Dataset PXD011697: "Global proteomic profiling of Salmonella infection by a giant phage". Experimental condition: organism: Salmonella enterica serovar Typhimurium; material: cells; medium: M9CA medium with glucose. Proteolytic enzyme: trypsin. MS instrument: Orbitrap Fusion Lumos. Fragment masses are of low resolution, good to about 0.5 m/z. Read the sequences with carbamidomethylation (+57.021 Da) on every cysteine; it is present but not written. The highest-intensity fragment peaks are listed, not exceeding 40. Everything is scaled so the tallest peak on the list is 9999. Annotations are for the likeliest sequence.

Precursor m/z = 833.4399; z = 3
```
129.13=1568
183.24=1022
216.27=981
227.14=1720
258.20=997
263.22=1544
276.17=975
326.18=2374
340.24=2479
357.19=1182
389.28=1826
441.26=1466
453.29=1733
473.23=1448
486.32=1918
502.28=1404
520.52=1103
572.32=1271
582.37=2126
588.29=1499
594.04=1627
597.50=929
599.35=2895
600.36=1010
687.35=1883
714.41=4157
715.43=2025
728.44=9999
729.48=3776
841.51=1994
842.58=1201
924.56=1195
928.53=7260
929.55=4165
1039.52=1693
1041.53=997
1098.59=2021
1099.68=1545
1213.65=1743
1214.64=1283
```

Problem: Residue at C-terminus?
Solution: K, lysine.

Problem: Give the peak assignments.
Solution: 276.17 (y2); 389.28 (y3); 502.28 (y4); 728.44 (y6); 841.51 (y7); 928.53 (y8); 1041.53 (y9); 1098.59 (y10); 1213.65 (y11); 216.27 (b2); 486.32 (b5); 599.35 (b6); 714.41 (b7); 924.56 (b9); 1039.52 (b10); 520.52 (b10++); 594.04 (b11++); 129.13 (y1-H2O); 258.20 (y2-H2O); 582.37 (b6-NH3); 600.36 (b6 iso1); 715.43 (b7 iso1); 842.58 (y7 iso1); 929.55 (y8 iso1); 1099.68 (y10 iso1); 1214.64 (y11 iso1)

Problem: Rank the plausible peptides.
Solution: SKGNVIDPLDM(ox)VDGISLPELLEK 99%

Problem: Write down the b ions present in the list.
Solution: b2, b5, b6, b7, b9, b10 and b11.